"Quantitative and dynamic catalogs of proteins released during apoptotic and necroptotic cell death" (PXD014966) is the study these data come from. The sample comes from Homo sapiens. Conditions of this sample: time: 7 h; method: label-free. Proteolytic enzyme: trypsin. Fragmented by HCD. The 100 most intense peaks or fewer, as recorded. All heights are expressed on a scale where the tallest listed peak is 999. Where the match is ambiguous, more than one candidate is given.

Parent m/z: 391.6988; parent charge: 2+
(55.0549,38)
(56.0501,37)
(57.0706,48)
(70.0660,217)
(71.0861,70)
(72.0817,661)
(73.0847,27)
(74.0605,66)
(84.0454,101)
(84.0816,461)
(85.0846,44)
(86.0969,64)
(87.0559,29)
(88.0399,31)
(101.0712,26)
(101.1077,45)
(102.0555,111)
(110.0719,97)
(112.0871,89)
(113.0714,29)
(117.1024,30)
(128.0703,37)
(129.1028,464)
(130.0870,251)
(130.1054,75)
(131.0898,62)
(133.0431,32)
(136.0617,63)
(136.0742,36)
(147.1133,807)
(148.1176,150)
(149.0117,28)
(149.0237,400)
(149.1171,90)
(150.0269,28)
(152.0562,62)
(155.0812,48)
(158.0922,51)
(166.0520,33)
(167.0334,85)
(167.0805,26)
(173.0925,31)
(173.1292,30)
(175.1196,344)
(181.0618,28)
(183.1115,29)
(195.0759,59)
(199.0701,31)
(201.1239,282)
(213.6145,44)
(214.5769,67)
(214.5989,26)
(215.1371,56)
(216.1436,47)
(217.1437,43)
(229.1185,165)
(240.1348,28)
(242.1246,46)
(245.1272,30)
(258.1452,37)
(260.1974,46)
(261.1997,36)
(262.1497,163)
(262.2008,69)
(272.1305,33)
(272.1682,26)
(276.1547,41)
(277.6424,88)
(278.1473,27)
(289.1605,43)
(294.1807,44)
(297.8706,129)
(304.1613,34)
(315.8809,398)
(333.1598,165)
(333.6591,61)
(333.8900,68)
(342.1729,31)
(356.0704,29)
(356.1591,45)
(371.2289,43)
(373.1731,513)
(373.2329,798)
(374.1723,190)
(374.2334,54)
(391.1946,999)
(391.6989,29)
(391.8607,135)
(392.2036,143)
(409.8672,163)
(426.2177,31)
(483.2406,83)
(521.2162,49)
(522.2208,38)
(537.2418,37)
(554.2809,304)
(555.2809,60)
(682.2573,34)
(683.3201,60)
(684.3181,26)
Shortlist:
* VEAGHNR	very strong, 99%
Modifications: none
Formula: C31H51N13O11
Calculated mass: 781.3831 Da
Precursor mass error: -0.1 ppm
Matched intensity: 25%
Bonds covered: 6 of 6
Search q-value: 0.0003
Protein match: Golgin subfamily A member 3 (GOLGA3, Q08378)
Protein positions: 1200-1206
Protein's organism: Homo sapiens
Precursor neutral mass: 781.383 Da
Interpreted peaks:
* 72.0817 = imm V
* 73.0847 = imm V isotope
* 84.0454 = imm E-18
* 87.0559 = imm N
* 102.0555 = imm E
* 110.0719 = imm H
* 112.0871 = imm R-17
* 158.0922 = y(1)-17
* 175.1196 = y(1)
* 201.1239 = a(2)
* 229.1185 = b(2)
* 242.1246 = y(4)(2+)
* 272.1305 = y(2)-17
* 277.6424 = y(5)(2+)
* 289.1605 = y(2)
* 333.1598 = y(6)-18(2+)
* 333.6591 = y(6)-18(2+) isotope
* 391.6989 = prec(2+)
* 426.2177 = y(3)
* 483.2406 = y(4)
* 554.2809 = y(5)
* 555.2809 = y(5) isotope
* 683.3201 = y(6)
* 684.3181 = y(6) isotope